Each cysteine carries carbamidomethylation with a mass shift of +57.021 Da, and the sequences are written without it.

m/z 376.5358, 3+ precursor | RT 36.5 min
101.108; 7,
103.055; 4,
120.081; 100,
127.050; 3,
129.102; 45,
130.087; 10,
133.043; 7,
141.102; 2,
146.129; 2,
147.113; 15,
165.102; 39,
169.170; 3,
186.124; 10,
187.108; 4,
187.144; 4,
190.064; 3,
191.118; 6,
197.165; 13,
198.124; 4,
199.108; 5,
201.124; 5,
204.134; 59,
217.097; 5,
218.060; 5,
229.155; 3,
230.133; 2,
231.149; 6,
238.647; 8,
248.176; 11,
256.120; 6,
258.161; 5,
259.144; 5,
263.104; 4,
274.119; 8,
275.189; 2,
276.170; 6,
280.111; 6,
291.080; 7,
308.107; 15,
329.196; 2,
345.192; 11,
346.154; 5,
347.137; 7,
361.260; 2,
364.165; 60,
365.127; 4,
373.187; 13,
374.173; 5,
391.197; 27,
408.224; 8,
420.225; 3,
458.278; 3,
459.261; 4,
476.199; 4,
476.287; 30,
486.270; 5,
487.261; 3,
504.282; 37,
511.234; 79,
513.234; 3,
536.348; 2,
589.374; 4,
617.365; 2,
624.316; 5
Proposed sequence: KFDIIFCGK (prob. 99%)
Modifications: only the fixed ones
Molecular formula: C53H82N12O13S
Intensity explained: 77%
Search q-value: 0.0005
Stretches of unproven order: K1-F2
Annotated peaks:
101.108  a_1
120.081  imm F
129.102  y_1-H2O
130.087  y_1-NH3
133.043  imm C(cam)
147.113  y_1
186.124  y_2-H2O
187.108  y_2-NH3
190.064  int CG-CO
204.134  y_2
218.060  int CG
248.176  a_2
256.120  y_4(2+)
258.161  b_2-H2O
259.144  b_2-NH3
263.104  int FD
276.170  b_2
280.111  int FC-CO
308.107  int FC
346.154  y_3-H2O
347.137  y_3-NH3
364.165  y_3
365.127  int FCG
373.187  b_3-H2O
374.173  b_3-NH3
391.197  b_3
476.287  a_4
486.270  b_4-H2O
504.282  b_4
511.234  y_4
589.374  a_5
617.365  b_5
624.316  y_5

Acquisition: The peptides result from digestion with trypsin. The measurements used Q Exactive HF as the mass spectrometer and HCD for fragmentation.